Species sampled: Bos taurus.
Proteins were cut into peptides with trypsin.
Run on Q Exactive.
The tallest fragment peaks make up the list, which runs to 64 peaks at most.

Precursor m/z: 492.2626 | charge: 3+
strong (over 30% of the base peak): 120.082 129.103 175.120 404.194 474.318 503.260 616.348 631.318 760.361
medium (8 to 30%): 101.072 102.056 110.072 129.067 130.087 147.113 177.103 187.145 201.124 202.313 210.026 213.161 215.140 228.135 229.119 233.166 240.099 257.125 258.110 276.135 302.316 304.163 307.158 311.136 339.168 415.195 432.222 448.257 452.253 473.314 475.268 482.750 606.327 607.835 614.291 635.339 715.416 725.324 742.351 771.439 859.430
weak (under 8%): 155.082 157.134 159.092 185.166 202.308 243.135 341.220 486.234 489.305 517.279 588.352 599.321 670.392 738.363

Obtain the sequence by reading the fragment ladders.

The precursor sits at m/z 492.2626 with charge 3+, so the neutral mass is 1473.766 Da.

y fragments, read from the C-terminus, starting with one water and one proton (19.018):
y1 175.120: +156.102 = R
y2 304.163: +129.043 = E
y3 432.222: +128.059 = Q
y5 631.318: +199.096 = tentatively A + Q, order unknown
y6 760.361: +129.043 = E
y7 859.430: +99.069 = V
Remaining mass between the last y ion and MH+: 615.34 = an unresolved gap

b series, N-terminal end first, starting from the mass of a proton (1.007):
b2 276.135: +275.128 = tentatively F + Q, or K + M(+15.99), order unknown
b3 404.194: +128.059 = Q
b4 503.260: +99.066 = V
b5 616.348: +113.088 = L/I
b6 715.416: +99.068 = V

Reading, N- to C-terminus: [275.128 Da]QVLVE[199.096 Da]QER (unresolved stretches are given as masses). L stands for leucine or isoleucine, which have the same mass.

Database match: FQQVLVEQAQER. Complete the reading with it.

Gap 275.128 -> FQ (275.127)
Gap 199.096 -> QA (199.096)
The whole peptide comes to 1473.758 Da, against 1473.766 measured.

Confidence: very high
Fragment matches: 101.07 = Imm-Q, 102.06 = Imm-E, 120.08 = Imm-F, 175.12 = y1, 185.17 = internal-VL-CO, 201.12 = internal-VE-CO, 213.16 = internal-VL, 228.14 = internal-QV, 229.12 = internal-VE, 240.10 = internal-EQ-H2O, 257.13 = internal-QQ, 258.11 = internal-EQ, 276.14 = b2, 304.16 = y2, 307.16 = y5-H2O++, 341.22 = internal-QVL, 404.19 = b3, 415.20 = y3-NH3, 432.22 = y3, 475.27 = a4, 486.23 = b4-NH3, 503.26 = b4, 588.35 = a5, 599.32 = b5-NH3, 614.29 = y5-NH3, 616.35 = b5, 631.32 = y5, 715.42 = b6, 742.35 = y6-H2O, 760.36 = y6, 859.43 = y7